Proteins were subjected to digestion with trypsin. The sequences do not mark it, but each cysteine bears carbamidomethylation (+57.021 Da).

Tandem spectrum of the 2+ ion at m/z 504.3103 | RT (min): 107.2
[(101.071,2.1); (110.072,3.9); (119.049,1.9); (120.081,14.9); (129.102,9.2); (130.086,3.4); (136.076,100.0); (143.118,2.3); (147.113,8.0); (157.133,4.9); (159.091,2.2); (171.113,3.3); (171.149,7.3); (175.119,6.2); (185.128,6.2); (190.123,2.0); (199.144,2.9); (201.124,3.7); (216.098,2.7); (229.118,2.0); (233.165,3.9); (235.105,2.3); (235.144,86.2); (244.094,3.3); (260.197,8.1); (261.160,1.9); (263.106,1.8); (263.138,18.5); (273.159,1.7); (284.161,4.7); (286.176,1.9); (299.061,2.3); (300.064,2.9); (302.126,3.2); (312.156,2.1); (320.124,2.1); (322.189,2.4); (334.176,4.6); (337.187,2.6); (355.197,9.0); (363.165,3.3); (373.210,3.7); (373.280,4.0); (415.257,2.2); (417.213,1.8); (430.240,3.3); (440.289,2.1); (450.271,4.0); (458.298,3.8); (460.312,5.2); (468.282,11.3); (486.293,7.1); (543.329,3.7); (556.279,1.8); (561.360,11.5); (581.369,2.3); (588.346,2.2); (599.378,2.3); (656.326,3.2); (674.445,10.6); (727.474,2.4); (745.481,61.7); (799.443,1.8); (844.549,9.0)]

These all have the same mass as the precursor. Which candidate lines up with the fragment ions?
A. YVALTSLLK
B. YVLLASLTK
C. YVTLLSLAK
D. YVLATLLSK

Option A: YVALTSLLK.

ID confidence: confident
Peak identities:
147.113 → y1
260.197 → y2
373.280 → y3
460.312 → y4
561.360 → y5
674.445 → y6
745.481 → y7
844.549 → y8
263.138 → b2
334.176 → b3
129.102 → y1-H2O
130.086 → y1-NH3
727.474 → y7-H2O
235.144 → a2
143.118 → int. VA-CO
157.133 → int. AL-CO
171.113 → int. VA
185.128 → int. AL
201.124 → int. SL
286.176 → int. ALT
373.210 → int. ALTS
415.257 → int. LTSL
136.076 → imm. Y